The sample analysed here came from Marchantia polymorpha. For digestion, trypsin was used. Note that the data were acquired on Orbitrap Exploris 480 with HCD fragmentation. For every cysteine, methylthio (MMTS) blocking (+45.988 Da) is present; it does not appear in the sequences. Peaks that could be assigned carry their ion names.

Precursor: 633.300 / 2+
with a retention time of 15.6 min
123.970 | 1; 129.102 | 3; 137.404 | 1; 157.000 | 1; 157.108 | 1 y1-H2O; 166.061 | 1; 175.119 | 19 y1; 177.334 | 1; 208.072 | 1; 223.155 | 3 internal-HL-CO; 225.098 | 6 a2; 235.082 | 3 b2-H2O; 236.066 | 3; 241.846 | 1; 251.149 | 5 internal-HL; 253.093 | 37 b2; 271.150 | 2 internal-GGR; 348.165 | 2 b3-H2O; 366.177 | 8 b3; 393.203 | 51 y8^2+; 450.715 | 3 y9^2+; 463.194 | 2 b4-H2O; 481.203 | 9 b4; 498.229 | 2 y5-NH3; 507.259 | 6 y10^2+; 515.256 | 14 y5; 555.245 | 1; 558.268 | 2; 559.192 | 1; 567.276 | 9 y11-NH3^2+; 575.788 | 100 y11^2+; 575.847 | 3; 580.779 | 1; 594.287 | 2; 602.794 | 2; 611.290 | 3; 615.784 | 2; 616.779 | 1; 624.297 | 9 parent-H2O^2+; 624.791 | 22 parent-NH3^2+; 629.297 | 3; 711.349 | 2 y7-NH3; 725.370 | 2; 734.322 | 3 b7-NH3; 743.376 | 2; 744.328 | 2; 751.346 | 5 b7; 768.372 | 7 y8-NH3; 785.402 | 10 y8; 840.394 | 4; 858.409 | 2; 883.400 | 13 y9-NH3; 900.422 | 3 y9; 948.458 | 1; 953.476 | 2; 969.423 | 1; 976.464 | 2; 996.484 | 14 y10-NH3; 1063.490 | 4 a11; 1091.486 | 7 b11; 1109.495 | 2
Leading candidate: DHLDGGRPGGER (very high, 99%)
Modified residues: none | Calculated mass: 1264.5909 Da | Backbone bonds with an ion: 6 of 11 | Observed mass: 1264.585 Da | Order not fixed by the main ion series: G5-R7, P8-E11